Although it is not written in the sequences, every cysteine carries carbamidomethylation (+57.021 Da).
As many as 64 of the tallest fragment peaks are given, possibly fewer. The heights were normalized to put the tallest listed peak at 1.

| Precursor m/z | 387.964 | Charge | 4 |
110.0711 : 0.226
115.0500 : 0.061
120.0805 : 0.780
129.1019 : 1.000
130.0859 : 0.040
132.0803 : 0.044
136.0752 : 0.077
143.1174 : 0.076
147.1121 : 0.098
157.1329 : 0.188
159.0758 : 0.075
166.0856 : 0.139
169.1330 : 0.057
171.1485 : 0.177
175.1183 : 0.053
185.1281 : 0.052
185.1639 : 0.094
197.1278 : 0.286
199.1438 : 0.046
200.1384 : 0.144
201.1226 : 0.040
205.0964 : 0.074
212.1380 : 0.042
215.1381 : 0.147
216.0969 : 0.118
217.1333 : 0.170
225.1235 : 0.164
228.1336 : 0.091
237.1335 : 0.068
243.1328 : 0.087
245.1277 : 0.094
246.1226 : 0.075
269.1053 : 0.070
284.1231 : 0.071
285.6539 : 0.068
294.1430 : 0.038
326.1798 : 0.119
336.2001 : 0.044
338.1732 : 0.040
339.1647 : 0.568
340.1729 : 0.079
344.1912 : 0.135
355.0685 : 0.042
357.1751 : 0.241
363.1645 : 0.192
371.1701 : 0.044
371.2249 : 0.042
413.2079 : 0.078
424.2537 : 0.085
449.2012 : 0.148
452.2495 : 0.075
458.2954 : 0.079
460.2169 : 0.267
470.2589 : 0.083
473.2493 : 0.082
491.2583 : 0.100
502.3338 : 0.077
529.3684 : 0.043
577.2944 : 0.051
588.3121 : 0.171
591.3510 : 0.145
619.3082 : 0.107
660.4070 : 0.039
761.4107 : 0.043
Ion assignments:
  110.0711 Imm-H
  120.0805 Imm-F
  166.0856 y1
  185.1639 a2
  284.1231 internal-PGE
  336.2001 internal-VVH
  413.2079 y11³⁺
  449.2012 y4
  577.2944 y5
  619.3082 y11²⁺
  761.4107 y7
ID: IVVHMAHALKPGEF (prob. 80%)
Measured neutral mass: 1547.827 Da

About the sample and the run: Enzyme used for proteolysis: trypsin. Precursor fragmentation: HCD.